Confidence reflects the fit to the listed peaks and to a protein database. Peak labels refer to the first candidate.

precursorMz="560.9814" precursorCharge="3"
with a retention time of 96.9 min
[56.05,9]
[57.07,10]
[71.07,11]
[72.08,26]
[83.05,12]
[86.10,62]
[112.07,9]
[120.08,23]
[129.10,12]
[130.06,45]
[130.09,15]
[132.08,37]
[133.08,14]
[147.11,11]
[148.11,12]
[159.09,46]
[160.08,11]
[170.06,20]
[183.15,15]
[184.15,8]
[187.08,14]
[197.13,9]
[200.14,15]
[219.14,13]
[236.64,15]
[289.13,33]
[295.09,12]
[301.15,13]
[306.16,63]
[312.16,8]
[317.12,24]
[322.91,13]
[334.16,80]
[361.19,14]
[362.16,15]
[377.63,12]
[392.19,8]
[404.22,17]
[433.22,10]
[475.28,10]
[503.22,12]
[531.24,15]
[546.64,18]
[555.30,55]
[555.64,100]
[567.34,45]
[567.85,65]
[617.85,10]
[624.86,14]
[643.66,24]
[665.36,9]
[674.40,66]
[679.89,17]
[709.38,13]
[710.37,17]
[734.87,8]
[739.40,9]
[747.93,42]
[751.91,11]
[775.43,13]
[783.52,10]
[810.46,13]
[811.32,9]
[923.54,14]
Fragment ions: 147.11 y1, 404.22 y3, 810.46 y7, 923.54 y8, 567.34 y10(2+), 624.86 y11(2+), 674.40 y12(2+), 747.93 y13(2+), 334.16 b2, 433.22 b3, 129.10 y1-H2O, 130.09 y1-NH3, 739.40 y13-NH3(2+), 306.16 a2, 555.30 prec-NH3(3+), 312.16 int. VDP, 72.08 immonium V, 86.10 immonium L/I, 120.08 immonium F, 159.09 immonium W, 555.64 prec-NH3(3+) 13C
Interpretation: WFVDPIIGHLVWAK
Probability: 99%
Mods: none; Elemental formula: C85H121N19O17; Bonds covered: 8 of 13; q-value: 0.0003; Precursor neutral mass: 1679.922 Da

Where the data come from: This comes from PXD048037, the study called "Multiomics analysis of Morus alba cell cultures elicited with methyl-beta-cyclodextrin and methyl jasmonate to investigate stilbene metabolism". The origin of the sample is Morus alba. The sample: material: suspension culture cells; extract: total protein, phenol extraction, tryptic digest; treatment: control (unelicited); time: 72 h. The protein sample was treated with trypsin for digestion. Note that the data were acquired on 6550 iFunnel Q-TOF LC/MS with CID fragmentation.